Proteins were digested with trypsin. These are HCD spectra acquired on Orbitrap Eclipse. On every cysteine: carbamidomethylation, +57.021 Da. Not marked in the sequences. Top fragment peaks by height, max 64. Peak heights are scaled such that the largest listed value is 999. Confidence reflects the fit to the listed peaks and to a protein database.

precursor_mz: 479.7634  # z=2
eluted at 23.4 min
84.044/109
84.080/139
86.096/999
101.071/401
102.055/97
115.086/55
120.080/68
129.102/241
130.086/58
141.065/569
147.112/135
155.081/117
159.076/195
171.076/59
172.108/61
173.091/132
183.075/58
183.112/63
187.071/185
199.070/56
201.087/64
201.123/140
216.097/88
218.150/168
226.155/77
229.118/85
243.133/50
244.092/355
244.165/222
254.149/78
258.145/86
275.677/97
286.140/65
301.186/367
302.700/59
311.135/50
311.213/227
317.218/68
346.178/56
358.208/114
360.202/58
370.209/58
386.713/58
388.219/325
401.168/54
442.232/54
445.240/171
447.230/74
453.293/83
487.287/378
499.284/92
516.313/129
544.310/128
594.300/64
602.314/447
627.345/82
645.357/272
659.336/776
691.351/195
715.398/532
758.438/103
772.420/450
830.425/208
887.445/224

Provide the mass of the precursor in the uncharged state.
Neutral mass = 2 × (m/z − 1.00728) = 957.512 Da.

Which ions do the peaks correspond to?
147.112 y1, 218.150 y2, 317.218 y3, 516.313 y5, 645.357 y6, 758.438 y7, 201.087 b2, 129.102 y1-H2O, 130.086 y1-NH3, 201.123 y2-NH3, 499.284 y5-NH3, 627.345 y6-H2O, 183.075 b2-H2O, 102.055 a1, 173.091 a2, 370.209 int QAVA, 442.232 int ALEQ, 84.044 immonium E-H2O, 84.080 immonium K-NH3, 86.096 immonium L/I, 101.071 immonium Q

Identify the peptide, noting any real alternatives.
EALEQAVAK (confidence 99%)

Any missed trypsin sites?
None present.

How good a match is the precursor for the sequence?
Calculated m/z 479.7638 implies an error of -0.9 ppm.

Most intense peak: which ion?
The peak at m/z 86.096 is the ion immonium L/I, which here means the immonium ion of leucine or isoleucine.

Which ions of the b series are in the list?
b2.